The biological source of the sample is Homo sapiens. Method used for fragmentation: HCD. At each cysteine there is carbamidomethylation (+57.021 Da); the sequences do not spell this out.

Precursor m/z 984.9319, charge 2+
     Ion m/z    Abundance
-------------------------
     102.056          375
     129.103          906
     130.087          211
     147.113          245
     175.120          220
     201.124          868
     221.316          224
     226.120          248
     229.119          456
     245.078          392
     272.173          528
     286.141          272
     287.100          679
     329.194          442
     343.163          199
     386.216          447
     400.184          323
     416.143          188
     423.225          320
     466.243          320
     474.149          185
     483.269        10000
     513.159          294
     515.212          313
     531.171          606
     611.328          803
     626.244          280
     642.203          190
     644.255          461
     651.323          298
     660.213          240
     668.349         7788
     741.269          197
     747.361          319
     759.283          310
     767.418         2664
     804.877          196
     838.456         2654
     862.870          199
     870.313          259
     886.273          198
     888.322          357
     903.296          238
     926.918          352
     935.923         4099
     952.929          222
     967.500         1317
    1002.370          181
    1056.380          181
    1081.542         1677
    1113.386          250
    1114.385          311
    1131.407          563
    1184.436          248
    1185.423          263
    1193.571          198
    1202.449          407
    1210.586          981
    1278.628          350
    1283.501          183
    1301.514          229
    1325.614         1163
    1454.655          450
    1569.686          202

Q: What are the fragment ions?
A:
- y1, 175.120
- y2, 272.173
- y3, 329.194
- y4, 386.216
- y5, 483.269
- y6, 611.328
- y7, 668.349
- y8, 767.418
- y9, 838.456
- y10, 967.500
- y11, 1081.542
- y12, 1210.586
- y13, 1325.614
- y14, 1454.655
- y15, 1569.686
- b2, 229.119
- b3, 286.141
- b4, 343.163
- b5, 400.184
- b6, 515.212
- b7, 644.255
- b8, 759.283
- b9, 888.322
- b10, 1002.370
- b11, 1131.407
- b12, 1202.449
- b13, 1301.514
- y5-NH3, 466.243
- y7-NH3, 651.323
- b7-H2O, 626.244
- b8-H2O, 741.269
- b9-H2O, 870.313
- b11-NH3, 1114.385
- b12-H2O, 1184.436
- b12-NH3, 1185.423
- b13-H2O, 1283.501
- a2, 201.124
- internal-QP, 226.120
- internal-DE, 245.078
- internal-GGGD, 287.100
- E immonium, 102.056

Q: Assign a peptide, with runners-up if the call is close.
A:
1. DLGGGDEDENEAVGQPGGPR | secure

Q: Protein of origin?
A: Superkiller complex protein 2 (SKIC2, Q15477), residues 219 to 238.

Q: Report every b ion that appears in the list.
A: b2, b3, b4, b5, b6, b7, b8, b9, b10, b11, b12 and b13.